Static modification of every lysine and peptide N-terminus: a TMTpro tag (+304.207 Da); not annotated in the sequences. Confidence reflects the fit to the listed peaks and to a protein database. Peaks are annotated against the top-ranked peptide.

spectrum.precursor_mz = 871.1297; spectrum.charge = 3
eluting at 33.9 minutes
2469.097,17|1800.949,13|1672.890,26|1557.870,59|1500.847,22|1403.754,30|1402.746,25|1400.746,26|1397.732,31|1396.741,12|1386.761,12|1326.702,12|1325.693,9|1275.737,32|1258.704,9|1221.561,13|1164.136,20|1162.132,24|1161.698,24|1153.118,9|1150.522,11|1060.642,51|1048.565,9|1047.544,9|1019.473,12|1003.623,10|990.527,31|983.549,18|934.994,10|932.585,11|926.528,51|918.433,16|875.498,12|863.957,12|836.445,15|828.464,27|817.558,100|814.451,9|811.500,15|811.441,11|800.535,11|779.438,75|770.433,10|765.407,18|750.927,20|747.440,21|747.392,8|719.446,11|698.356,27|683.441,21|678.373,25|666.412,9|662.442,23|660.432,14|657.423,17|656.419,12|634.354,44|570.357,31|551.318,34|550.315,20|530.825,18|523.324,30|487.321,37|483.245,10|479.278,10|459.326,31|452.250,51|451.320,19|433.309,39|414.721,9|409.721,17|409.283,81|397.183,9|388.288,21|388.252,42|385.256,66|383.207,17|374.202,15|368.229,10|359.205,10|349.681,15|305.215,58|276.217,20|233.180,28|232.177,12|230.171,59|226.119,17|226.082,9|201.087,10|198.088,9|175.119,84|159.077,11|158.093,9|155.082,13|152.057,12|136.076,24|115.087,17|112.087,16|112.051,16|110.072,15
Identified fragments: 112.087 (Imm-R-NH3) | 158.093 (y1-NH3) | 175.119 (y1) | 305.215 (tag ion) | 368.229 (y3-NH3) | 385.256 (y3) | 397.183 (GPQN internal) | 409.283 (y4^2) | 452.250 (b1) | 487.321 (b2-CH4SO) | 523.324 (a2) | 530.825 (y7^2) | 551.318 (b2) | 634.354 (b3-CH4SO) | 698.356 (b3) | 747.440 (b4-CH4SO) | 750.927 (y11^2) | 770.433 (y12-H2O^2) | 779.438 (y12^2) | 800.535 (y4-NH3) | 811.441 (b4) | 817.558 (y4) | 875.498 (b5-CH4SO) | 932.585 (y5) | 990.527 (b6-CH4SO) | 1003.623 (y6) | 1047.544 (b7-CH4SO) | 1060.642 (y7) | 1161.698 (y8) | 1258.704 (y9-NH3) | 1275.737 (y9) | 1386.761 (y10-NH3) | 1500.847 (y11) | 1557.870 (y12) | 1672.890 (y13) | 1800.949 (y14)
Ranked matches:
1) M[+15.9949]VM[+15.9949]IQDGPQNTGADKPLR | high
Chemical formula: C98[13C]14H189N27[15N]4O35S2; Precursor mass error: -3.1 ppm; Share of listed intensity explained: 49%; Bonds covered: 15 of 17; Protein: Far upstream element-binding protein 1 (FUBP1, Q96AE4); Organism: Homo sapiens; Residues whose order the peaks leave open: P8-Q9, P16-L17

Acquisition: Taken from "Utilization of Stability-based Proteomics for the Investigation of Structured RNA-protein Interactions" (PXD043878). Species: Homo sapiens. Sample conditions: strain: LNCaP; material: nuclear lysate. Digestion protease: trypsin. Mass spectrometer: Orbitrap Exploris 480. Fragmentation method: HCD.